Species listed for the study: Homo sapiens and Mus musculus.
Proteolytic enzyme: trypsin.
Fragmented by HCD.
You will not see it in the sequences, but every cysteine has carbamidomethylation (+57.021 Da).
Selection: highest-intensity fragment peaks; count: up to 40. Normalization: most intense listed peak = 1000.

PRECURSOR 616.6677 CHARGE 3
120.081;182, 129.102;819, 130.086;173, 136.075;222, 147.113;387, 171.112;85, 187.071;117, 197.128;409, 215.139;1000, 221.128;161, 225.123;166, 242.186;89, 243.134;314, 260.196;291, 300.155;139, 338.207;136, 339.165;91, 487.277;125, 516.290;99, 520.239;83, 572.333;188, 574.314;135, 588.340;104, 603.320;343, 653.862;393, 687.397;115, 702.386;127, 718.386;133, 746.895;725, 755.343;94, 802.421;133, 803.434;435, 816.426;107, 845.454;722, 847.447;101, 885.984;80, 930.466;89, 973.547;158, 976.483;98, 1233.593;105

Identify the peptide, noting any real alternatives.
ELLGEYGLKPQCTVIK (confidence 99%)

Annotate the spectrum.
129.102: y1-H2O
130.086: y1-NH3
136.075: imm Y
147.113: y1
171.112: int LG
187.071: int GE
215.139: a2
225.123: b2-H2O
242.186: y2-H2O
243.134: b2
260.196: y2
300.155: int LGE
338.207: b3-H2O
487.277: y8 2+
572.333: y10 2+
603.320: y5-NH3
653.862: y11 2+
718.386: y12 2+
746.895: y13 2+
803.434: y14 2+
845.454: y7
973.547: y8